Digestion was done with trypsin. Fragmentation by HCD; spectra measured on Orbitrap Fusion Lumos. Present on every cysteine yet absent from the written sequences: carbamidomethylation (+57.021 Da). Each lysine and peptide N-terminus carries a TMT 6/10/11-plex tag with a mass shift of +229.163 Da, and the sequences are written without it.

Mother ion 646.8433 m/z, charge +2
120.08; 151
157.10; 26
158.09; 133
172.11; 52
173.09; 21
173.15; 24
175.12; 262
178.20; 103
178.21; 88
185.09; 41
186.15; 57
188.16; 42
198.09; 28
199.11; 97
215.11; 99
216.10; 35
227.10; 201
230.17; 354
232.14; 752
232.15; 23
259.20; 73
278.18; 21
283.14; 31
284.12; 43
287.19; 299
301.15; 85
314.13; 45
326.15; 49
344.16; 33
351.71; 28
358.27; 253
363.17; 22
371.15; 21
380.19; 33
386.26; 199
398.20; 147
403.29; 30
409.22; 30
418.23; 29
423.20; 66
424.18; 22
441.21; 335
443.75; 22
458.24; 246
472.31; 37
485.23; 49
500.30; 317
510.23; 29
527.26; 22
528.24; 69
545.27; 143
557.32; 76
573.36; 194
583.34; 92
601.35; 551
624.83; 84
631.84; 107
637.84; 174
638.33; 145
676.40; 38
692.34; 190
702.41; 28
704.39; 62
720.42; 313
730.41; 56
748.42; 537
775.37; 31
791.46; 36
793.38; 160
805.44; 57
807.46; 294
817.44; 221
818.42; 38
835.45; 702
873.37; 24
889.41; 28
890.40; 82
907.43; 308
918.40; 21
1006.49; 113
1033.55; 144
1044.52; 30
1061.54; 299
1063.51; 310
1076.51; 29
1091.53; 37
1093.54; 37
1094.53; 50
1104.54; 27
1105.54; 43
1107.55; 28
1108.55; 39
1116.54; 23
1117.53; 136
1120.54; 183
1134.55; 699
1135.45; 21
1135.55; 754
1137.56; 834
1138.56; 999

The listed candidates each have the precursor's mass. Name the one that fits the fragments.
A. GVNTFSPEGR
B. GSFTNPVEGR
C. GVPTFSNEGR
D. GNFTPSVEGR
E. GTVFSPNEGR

Candidate A.

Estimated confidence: firm
Peak assignments: y1 = 175.12, y2 = 232.14, y4 = 458.24, y5 = 545.27, y6 = 692.34, y7 = 793.38, y8 = 907.43, y9 = 1006.49, b1 = 287.19, b2 = 386.26, b3 = 500.30, b4 = 601.35, b5 = 748.42, b6 = 835.45, b8 = 1061.54, y1-NH3 = 158.09, y2-NH3 = 215.11, y3-NH3 = 344.16, y4-NH3 = 441.21, y5-H2O = 527.26, y5-NH3 = 528.24, y7-H2O = 775.37, y8-H2O = 889.41, y8-NH3 = 890.40, b4-H2O = 583.34, b5-H2O = 730.41, b6-H2O = 817.44, b6-NH3 = 818.42, b8-NH3 = 1044.52, a1 = 259.20, a2 = 358.27, a3 = 472.31, a4 = 573.36, a5 = 720.42, a6 = 807.46, a8 = 1033.55, precursor-H2O++ = 637.84, precursor-NH3++ = 638.33, internal SP-CO = 157.10, internal SP = 185.09, internal NT-H2O = 198.09, internal PE-CO = 199.11, internal NT = 216.10, internal PE = 227.10, internal PEG = 284.12, internal SPE = 314.13, internal NTF = 363.17, internal SPEG = 371.15, immonium F = 120.08, whole tag = 230.17